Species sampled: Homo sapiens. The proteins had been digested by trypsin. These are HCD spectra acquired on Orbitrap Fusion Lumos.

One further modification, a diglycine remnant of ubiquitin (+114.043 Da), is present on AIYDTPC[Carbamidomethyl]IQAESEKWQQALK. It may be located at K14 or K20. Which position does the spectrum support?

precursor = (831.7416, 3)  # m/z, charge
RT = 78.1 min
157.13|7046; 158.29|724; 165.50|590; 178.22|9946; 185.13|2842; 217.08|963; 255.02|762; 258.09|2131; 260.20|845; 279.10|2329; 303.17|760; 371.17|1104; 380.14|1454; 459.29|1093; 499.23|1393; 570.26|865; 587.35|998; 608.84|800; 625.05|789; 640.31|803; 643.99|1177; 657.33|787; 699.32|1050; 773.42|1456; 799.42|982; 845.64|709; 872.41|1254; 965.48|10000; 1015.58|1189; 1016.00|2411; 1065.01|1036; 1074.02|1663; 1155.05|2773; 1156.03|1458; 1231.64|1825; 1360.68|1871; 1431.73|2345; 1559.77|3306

Checked against y_4 at 459.29, y_5 at 587.35 and y_6 at 773.42: K14 fits, no fit for K20. The modification resides on K14; written in full, AIYDTPC[Carbamidomethyl]IQAESEK[GG]WQQALK.

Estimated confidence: 99%
Peak assignments: y_2 +LK (260.20); y_4 +QA (459.29); y_5 +Q (587.35); y_6 +W (773.42); y_7 +K[GG] (1015.58); y_9 +SE (1231.64); y_10 +E (1360.68); y_11 +A (1431.73); y_12 +Q (1559.77); y_15^2 +PC[Carbamidomethyl]I (965.48); y_16^2 +T (1016.00); y_18^2 +YD (1155.05); b_2 +AI (185.13); y_17-17^2 (1065.01); a_2 (157.13); int DT (217.08); int PC[Carbamidomethyl] (258.09); int YD (279.10); int PC[Carbamidomethyl]I (371.17); int YDT (380.14); int PC[Carbamidomethyl]IQ (499.23)